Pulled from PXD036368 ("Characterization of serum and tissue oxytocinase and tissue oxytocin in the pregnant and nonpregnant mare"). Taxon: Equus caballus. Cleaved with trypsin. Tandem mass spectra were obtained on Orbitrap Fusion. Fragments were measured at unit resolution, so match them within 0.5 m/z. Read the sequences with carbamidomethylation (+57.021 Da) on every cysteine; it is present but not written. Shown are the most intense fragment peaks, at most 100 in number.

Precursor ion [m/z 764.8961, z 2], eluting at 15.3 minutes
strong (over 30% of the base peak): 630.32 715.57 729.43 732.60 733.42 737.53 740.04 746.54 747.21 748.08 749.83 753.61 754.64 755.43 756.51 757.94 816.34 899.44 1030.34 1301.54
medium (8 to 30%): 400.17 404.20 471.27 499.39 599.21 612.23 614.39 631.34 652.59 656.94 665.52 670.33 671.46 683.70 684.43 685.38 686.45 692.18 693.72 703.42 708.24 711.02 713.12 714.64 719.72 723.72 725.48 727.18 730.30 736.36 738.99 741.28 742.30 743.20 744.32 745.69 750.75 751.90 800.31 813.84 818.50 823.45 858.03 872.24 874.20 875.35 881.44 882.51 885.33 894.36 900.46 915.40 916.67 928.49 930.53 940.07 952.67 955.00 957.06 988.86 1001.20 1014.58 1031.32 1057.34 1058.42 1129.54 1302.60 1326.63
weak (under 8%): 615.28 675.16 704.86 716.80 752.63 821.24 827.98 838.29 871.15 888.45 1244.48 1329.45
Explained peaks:
* 404.20 = y4
* 630.32 = y6 +PE
* 729.43 = y7 +V
* 816.34 = y8 +S
* 915.40 = y9 +V
* 1030.34 = y10 +D
* 1129.54 = y11 +V
* 1244.48 = y12 +D
* 1301.54 = y13 +G
* 715.57 = y14^2 +K
* 400.17 = b4
* 499.39 = b5 +V
* 614.39 = b6 +D
* 713.12 = b7 +V
* 800.31 = b8 +S
* 899.44 = b9 +V
* 612.23 = y6-18
* 881.44 = b9-18
* 471.27 = a5
* 755.43 = p-18^2
* 615.28 = b6 13C
* 631.34 = y6 13C
* 730.30 = y7 13C
* 900.46 = b9 13C
* 1031.32 = y10 13C
* 1302.60 = y13 13C
Leading candidate: VKGDVDVSVPEAEGK
Probability: 99%
Molecular formula: C65H109N17O25; Theoretical neutral mass: 1527.7781 Da; Matched intensity: 38%; Bonds covered: 10 of 14; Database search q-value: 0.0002; From protein: AHNAK nucleoprotein (AHNAK, A0A3Q2HJF2); Protein's organism: Equus caballus; Order not shown by the fragments: P10-E11, A12-K15